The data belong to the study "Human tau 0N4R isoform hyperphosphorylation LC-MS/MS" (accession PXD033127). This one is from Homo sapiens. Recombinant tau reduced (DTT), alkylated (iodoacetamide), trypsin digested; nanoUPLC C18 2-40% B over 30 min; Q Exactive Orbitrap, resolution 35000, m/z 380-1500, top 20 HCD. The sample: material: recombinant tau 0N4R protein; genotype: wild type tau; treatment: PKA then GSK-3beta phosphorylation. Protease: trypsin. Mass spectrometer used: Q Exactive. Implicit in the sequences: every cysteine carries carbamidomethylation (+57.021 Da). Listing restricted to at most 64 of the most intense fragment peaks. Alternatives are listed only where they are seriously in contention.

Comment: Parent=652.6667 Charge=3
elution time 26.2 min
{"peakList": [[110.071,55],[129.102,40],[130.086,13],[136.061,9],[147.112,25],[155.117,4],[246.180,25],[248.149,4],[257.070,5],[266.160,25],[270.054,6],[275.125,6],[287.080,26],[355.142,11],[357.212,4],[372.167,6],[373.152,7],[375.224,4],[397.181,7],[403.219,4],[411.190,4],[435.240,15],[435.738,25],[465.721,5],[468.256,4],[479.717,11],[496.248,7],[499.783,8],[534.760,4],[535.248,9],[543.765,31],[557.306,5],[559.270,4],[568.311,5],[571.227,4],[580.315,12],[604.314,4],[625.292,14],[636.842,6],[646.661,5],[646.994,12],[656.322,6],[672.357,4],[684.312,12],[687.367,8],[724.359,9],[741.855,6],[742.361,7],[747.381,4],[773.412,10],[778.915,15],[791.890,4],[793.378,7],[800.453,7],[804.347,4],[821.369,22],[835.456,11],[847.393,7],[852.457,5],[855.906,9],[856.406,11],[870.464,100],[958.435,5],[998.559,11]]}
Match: CGS(-h2o)LGNIHHKPGGGQVEVK (confidence 0.90)
Modified residues: dehydration on S3; Elemental formula: C83H134N28O25S; Monoisotopic mass: 1954.9796 Da; Share of listed intensity explained: 82%; Cleavages seen: 13 of 18; Protein: Microtubule-associated protein tau (MAPT, P10636); Taxon: Homo sapiens; Neutral mass: 1954.978 Da; Order not shown by the fragments: C1-G2, G5-N6, G12-Q15
Assigned peaks: 870.464: y9; 110.071: H immonium; 129.102: y1-H2O; 543.765: b10^2+; 287.080: b3; 435.738: y9^2+; 246.180: y2; 147.112: y1; 266.160: HK internal; 821.369: b8; 778.915: y15^2+; 130.086: y1-NH3; 646.994: precursor-NH3^3+; 684.312: b7; 580.315: y17^3+; 856.406: b17^2+ isotope; 835.456: y16^2+; 479.717: b9^2+; 998.559: y10; 773.412: y8; 855.906: b17^2+; 535.248: b10-NH3^2+; 499.783: y10^2+; 397.181: PGGGQ internal; 793.378: a8; 496.248: PGGGQV internal; 847.393: b17-NH3^2+; 742.361: b15^2+ isotope; 636.842: y12^2+; 275.125: HH internal; 741.855: b15^2+; 568.311: y11^2+; 557.306: y16^3+; 852.457: y9-H2O; 958.435: b9; 646.661: precursor-H2O^3+; 534.760: b10-H2O^2+; 571.227: b6; 403.219: HHK internal; 804.347: b8-NH3; 375.224: y3; 411.190: b8^2+; 357.212: y3-H2O